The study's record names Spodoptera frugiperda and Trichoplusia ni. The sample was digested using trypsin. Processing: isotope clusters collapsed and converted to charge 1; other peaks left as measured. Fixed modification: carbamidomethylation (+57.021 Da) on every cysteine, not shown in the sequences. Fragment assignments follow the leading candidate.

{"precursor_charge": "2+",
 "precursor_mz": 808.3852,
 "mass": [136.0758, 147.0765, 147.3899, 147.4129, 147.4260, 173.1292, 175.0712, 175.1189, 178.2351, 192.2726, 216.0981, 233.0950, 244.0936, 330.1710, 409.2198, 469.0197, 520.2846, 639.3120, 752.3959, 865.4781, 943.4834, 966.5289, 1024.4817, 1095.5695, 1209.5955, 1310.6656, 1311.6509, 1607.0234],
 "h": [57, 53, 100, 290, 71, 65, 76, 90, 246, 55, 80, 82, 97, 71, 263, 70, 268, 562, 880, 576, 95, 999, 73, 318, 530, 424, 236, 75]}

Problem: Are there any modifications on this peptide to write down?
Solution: Nope.

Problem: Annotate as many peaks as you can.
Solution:
y1 175.12
y3 409.22
y5 639.31
y6 752.40
y7 865.48
y8 966.53
y9 1095.57
y11 1310.67
b2 175.07
a2 147.08
int TN 216.10
int MT 233.10
int NE 244.09

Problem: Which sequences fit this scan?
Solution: SSMTNETIITESFR
Chance of being right: 99%

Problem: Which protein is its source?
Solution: Uncharacterized protein LOC113506337 isoform X1 (LOC113506337, A0A7E5WXF5, Trichoplusia ni), residues 575 to 588.

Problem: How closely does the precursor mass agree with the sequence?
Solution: Theoretical m/z 808.3852; mass error -0.1 ppm.

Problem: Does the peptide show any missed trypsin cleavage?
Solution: None were missed.